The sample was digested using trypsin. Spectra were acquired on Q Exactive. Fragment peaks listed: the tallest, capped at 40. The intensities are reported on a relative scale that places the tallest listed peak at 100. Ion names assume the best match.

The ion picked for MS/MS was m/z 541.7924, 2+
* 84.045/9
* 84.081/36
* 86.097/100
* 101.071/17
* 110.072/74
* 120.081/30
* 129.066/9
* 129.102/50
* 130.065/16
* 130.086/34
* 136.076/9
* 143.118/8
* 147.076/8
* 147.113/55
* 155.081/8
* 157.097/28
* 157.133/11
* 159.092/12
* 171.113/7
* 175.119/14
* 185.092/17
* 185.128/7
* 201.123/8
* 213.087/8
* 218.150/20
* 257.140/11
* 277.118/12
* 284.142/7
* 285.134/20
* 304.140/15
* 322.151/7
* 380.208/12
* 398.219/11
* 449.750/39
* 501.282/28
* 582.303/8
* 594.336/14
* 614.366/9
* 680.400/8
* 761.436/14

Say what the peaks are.
y1+ 147.113; y2+ 218.150; y4+ 501.282; y5+ 614.366; y6+ 761.436; y7++ 449.750; b2+ 185.092; b3+ 322.151; b5+ 582.303; y1-H2O+ 129.102; y1-NH3+ 130.086; y2-NH3+ 201.123; b3-H2O+ 304.140; a2+ 157.097; int. HF-CO 257.140; int. HF 285.134; int. HFL 398.219; K-NH3 immonium 84.081; L/I immonium 86.097; H immonium 110.072; F immonium 120.081; W immonium 159.092

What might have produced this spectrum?
SPHFLPWAK - firm, 99%

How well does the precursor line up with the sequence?
Calc. m/z 541.7927, error -0.6 ppm.

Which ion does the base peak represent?
You are looking at L/I immonium at m/z 86.097, which corresponds to the immonium ion of leucine or isoleucine.

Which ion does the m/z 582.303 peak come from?
m/z: 582.303 | Ion: b5+ | Description: the first 5 residues (SPHFL), charge 1+

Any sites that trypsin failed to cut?
Count: 0.